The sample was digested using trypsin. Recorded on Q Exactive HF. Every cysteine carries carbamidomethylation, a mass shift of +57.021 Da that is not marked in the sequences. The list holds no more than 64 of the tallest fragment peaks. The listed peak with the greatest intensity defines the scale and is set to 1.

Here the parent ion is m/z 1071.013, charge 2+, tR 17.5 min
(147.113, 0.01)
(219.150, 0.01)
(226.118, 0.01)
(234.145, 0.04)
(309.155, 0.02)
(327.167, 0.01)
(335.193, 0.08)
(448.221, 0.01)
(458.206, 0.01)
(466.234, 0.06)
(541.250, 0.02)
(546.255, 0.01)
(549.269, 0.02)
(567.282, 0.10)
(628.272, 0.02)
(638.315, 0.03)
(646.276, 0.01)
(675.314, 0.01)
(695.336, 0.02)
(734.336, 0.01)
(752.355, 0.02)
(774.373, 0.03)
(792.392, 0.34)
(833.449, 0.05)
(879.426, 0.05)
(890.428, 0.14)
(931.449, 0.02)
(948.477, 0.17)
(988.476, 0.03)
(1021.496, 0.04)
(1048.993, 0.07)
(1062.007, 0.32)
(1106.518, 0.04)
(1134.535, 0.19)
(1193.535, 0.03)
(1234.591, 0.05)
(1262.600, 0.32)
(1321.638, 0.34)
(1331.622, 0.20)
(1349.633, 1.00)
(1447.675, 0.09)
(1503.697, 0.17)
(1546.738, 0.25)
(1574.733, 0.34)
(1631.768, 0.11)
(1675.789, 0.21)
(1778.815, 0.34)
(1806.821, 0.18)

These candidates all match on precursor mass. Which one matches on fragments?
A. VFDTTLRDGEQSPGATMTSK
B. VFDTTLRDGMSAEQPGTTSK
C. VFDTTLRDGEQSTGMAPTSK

A; VFDTTLRDGEQSPGATMTSK. Count of matched b and y ions: 23 for A, 9 for B and 15 for C.

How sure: 0.99
Annotation:
147.113 y1
219.150 a2
226.118 internal PGA
234.145 y2
327.167 internal PGAT
335.193 y3
448.221 y4-H2O
458.206 internal PGATM
466.234 y4
546.255 b5-H2O
549.269 y5-H2O
567.282 y5
638.315 y6
646.276 y13-NH3++
675.314 b12++
695.336 y7
752.355 b14++
774.373 y8-H2O
792.392 y8
833.449 b7
879.426 y9
890.428 y17++
931.449 b8-NH3
948.477 b8
988.476 b9-NH3
1021.496 y19++
1062.007 p-H2O++
1134.535 b10
1193.535 y12
1262.600 b11
1321.638 a12
1331.622 b12-H2O
1349.633 b12
1503.697 b14
1546.738 a15
1574.733 b15
1675.789 b16
1806.821 b17